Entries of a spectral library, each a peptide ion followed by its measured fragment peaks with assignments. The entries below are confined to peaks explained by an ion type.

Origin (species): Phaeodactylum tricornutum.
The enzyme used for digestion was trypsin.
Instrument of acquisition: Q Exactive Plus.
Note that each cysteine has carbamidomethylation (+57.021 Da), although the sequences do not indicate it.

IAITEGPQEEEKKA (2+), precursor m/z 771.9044
157.13|45.0 (a2);185.13|100.0 (b2);187.14|10.3 (IT-CO internal);197.13|11.2 (IT-H2O internal);203.10|6.3 (TE-CO internal)
213.09|5.3 (TE-H2O internal);215.14|19.0 (IT internal);218.15|28.2 (y2);226.12|7.9 (PQ internal);231.10|13.5 (TE internal)
257.20|5.4 (KK internal);268.17|8.7 (AIT-H2O internal);283.14|7.3 (GPQ internal);286.18|11.3 (AIT internal);288.12|7.9 (TEG internal)
298.21|15.9 (b3);326.17|11.2 (ITE-H2O internal);344.18|9.9 (ITE internal);346.24|16.5 (y3);381.25|10.6 (b4-H2O)
399.26|10.1 (b4);412.18|6.8 (EGPQ internal);415.22|12.6 (AITE internal);475.29|9.6 (y4);479.74|5.7 (y8++)
484.20|5.7 (PQEE internal);508.25|17.2 (y9++);563.77|7.0 (y10-H2O++);572.78|7.8 (y10++);604.33|8.8 (y5)
613.24|7.2 (PQEEE internal);623.30|31.7 (y11++);679.84|25.2 (y12++);715.36|13.7 (y13++);733.37|8.3 (y6)
741.34|9.3 (PQEEEK internal);958.48|25.6 (y8);1015.50|70.6 (y9);1127.53|5.2 (y10-NH3);1144.55|28.5 (y10)
1245.60|61.9 (y11);1358.67|15.4 (y12)
Estimated confidence: confident, 99%